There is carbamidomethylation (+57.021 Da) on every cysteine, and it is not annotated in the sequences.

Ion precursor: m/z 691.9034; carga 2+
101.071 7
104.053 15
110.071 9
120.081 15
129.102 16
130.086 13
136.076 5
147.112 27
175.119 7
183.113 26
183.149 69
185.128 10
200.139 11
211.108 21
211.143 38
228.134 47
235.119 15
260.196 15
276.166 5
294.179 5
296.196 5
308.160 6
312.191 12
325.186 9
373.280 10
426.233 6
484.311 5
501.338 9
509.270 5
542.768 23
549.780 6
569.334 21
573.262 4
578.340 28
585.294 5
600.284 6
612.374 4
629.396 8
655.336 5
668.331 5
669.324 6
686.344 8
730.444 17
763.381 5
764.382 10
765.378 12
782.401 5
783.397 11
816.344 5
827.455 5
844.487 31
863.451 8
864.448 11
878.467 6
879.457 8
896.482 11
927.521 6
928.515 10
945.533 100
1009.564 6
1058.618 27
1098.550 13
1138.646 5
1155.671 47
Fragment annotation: imm Q 101.07, y1-18 129.10, y1-17 130.09, y1 147.11, int(PL-28) 183.15, a2 200.14, b2-17 211.11, int(PL) 211.14, b2 228.13, y2 260.20, int(PLT-18) 294.18, b3-17 308.16, int(PLT) 312.19, b3 325.19, y3 373.28, int(NPLT) 426.23, y4-17 484.31, y4 501.34, y10-18^2 569.33, y10^2 578.34, y5-17 612.37, y5 629.40, int(PLTNTQ) 655.34, y6 730.44, y7-17 827.46, y7 844.49, b8-18 864.45, y8-18 927.52, y8-17 928.52, y8 945.53, y9 1058.62, y10-17 1138.65, y10 1155.67
Proposed peptide: LNPLTNTQQLIK
Reliability: near certain, 99%
Other candidates: none found
Modifications: none
Molecular formula: C61H107N17O19
Calculated monoisotopic mass: 1381.7929 Da
Share of listed intensity explained: 70%
Cleavages seen: 10 of 11
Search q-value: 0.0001
Protein: AAEL009994-PA (AaeL_AAEL009994, Q16U76)
Protein positions: 319-330
Taxon: Aedes aegypti
Order taken from the database: L1-N2

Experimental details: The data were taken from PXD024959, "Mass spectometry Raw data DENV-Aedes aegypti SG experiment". The study covers Aedes aegypti and Dengue virus. The protease here was trypsin.